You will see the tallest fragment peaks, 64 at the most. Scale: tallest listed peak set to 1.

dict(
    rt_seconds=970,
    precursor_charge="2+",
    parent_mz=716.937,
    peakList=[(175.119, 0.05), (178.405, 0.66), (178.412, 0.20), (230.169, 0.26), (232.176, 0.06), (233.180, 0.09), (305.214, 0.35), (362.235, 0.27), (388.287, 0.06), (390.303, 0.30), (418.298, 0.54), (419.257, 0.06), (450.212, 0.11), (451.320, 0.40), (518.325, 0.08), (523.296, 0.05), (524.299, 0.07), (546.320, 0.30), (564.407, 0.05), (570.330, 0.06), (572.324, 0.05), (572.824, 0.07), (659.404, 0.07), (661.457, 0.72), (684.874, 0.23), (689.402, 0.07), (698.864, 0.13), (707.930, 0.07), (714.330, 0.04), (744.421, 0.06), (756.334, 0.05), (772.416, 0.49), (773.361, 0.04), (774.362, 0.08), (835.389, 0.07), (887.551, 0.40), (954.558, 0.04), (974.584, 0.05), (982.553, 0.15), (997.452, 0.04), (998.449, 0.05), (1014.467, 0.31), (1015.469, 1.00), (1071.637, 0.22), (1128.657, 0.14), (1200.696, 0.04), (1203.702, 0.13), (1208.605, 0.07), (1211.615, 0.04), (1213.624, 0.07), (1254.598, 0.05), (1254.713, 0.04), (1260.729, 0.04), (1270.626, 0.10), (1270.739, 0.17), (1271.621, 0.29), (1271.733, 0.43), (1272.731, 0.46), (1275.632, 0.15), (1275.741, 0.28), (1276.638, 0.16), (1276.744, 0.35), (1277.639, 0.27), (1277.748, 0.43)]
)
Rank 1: (+304.21)-GPSPEPLK(+304.21), 99%
Modified residues: a TMTpro tag on the N-terminus and a TMTpro tag on K8
Calculated monoisotopic mass: 1431.8583 Da
Intensity explained: 30%
Bonds covered: 6 of 7
From protein: Centromere protein I (CENPI, Q92674)
Measured neutral mass: 1431.859 Da
Labelled peaks: {"661.457": "y(3)", "772.416": "b(5)", "887.551": "y(5)", "451.320": "y(1)", "305.214": "whole tag", "546.320": "b(3)", "362.235": "b(1)", "1071.637": "y(7)", "982.553": "b(7)", "518.325": "a(3)", "707.930": "parent-18^2", "744.421": "a(5)", "974.584": "y(6)", "564.407": "y(2)", "954.558": "a(7)"}

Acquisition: Organism: Homo sapiens. Protein cleavage by trypsin. Instrument: Orbitrap Fusion Lumos; fragmentation: HCD.